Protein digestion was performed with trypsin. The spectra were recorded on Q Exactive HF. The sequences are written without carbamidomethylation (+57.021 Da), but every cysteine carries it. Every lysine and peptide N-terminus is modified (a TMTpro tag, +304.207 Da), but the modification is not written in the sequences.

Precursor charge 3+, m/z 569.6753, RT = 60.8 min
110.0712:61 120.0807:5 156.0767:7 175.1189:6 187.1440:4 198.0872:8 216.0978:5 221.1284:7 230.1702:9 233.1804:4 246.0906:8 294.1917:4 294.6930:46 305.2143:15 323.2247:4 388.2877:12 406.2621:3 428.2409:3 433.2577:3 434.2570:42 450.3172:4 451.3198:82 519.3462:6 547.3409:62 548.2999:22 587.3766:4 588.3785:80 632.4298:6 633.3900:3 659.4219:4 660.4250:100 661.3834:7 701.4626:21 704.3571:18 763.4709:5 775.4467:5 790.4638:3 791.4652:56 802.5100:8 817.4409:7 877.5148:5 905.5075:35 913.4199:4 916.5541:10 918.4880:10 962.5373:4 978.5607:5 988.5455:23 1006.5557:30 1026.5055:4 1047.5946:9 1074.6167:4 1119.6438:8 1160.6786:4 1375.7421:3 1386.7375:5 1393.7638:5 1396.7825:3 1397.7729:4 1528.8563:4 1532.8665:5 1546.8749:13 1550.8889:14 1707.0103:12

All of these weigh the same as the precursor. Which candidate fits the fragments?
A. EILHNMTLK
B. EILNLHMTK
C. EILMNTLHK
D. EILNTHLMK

Final answer: C, EILMNTLHK.

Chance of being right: 99%
Labelled peaks:
ion	m/z
b3	660.43
y1	451.32
y2	588.38
b2	547.34
immonium H	110.07
b4	791.47
y2 2+	294.69
b1	434.26
b5	905.51
b6	1006.56
b6-H2O	988.55
y3	701.46
whole tag	305.21
p	1707.01
y5	916.55
y6	1047.59
internal MN	246.09
b7	1119.64
internal NT-H2O	198.09
y4	802.51
a2	519.35
a3	632.43
a5	877.51
a6	978.56
internal NT	216.10
a4	763.47
y7	1160.68
a1	406.26